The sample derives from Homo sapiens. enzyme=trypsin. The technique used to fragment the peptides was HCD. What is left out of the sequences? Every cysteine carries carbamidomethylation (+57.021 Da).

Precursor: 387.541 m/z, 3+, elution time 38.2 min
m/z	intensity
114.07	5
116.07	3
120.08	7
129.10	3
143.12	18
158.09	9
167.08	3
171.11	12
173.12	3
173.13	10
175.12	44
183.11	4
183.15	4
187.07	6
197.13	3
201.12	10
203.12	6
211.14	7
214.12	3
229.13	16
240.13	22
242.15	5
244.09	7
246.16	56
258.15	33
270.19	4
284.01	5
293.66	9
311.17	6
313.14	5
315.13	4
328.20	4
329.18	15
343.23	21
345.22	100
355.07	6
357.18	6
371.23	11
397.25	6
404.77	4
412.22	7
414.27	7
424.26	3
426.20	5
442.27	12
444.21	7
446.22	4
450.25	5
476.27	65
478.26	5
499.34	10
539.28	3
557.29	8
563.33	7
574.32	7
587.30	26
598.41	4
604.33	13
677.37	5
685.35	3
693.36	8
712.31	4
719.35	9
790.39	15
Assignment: LSGLADQMVAR, probability 99%
Intensity explained: 78%; Bond coverage: 9 of 10; Observed mass: 1159.601 Da
Fragment assignments: 175.12 [y1] | 246.16 [y2] | 345.22 [y3] | 173.12 [y3²⁺] | 476.27 [y4] | 604.33 [y5] | 719.35 [y6] | 790.39 [y7] | 201.12 [b2] | 258.15 [b3] | 371.23 [b4] | 442.27 [b5] | 557.29 [b6] | 685.35 [b7] | 158.09 [y1-NH3] | 229.13 [y2-NH3] | 328.20 [y3-NH3] | 587.30 [y5-NH3] | 183.11 [b2-H2O] | 240.13 [b3-H2O] | 424.26 [b5-H2O] | 539.28 [b6-H2O] | 173.13 [a2] | 343.23 [a4] | 414.27 [a5] | 143.12 [int GL-CO] | 171.11 [int GL] | 187.07 [int AD] | 242.15 [int GLA] | 244.09 [int DQ] | 315.13 [int ADQ] | 329.18 [int SGLA] | 357.18 [int GLAD]